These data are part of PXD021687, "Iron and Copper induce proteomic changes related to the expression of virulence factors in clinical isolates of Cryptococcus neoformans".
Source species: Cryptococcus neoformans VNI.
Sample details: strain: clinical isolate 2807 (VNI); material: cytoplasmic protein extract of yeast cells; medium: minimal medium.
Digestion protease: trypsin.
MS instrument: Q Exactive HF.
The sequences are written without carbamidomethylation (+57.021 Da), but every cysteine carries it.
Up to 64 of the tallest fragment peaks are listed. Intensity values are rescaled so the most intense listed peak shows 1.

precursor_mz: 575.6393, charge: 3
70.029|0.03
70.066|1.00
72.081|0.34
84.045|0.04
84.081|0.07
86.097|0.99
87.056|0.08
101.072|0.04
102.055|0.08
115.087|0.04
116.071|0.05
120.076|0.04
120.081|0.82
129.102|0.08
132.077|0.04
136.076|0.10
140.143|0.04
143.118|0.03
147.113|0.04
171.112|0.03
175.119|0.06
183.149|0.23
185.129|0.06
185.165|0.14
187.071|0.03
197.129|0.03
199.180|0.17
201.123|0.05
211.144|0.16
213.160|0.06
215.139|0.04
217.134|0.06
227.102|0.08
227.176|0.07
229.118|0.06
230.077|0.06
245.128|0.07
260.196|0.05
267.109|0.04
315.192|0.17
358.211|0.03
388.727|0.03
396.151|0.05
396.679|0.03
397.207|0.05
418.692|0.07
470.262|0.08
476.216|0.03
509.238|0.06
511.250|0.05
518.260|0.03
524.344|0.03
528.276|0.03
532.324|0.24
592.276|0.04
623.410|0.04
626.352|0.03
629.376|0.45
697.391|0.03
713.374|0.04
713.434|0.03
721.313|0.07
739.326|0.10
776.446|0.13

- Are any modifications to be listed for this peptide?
  Negative.

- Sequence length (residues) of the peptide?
  Number of residues: 14.

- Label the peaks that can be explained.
  70.066 [P immonium], 84.045 [E-18 immonium], 86.097 [L/I immonium], 102.055 [a1], 120.081 [F immonium], 175.119 [y1], 183.149 [int. PI-28], 197.129 [int. LT-18], 211.144 [int. PI], 215.139 [int. LT], 217.134 [int. FP-28], 227.102 [int. EP], 245.128 [int. FP], 267.109 [b2], 315.192 [y5^2+], 358.211 [int. PIF], 388.727 [y6^2+], 396.151 [b3], 418.692 [b7^2+], 509.238 [b4], 532.324 [y4], 592.276 [b5-18], 629.376 [y5], 721.313 [b6-18], 739.326 [b6], 776.446 [y6]

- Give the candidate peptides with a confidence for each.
  EHELTEPIFPPFLR
Est. probability: 0.99

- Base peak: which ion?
  The peak at m/z 70.066 belongs to P immonium, i.e. the immonium ion of proline.

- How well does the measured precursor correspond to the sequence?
  We calculate m/z 575.6384, so the error is +1.6 ppm.

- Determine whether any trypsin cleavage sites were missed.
  Count: 0.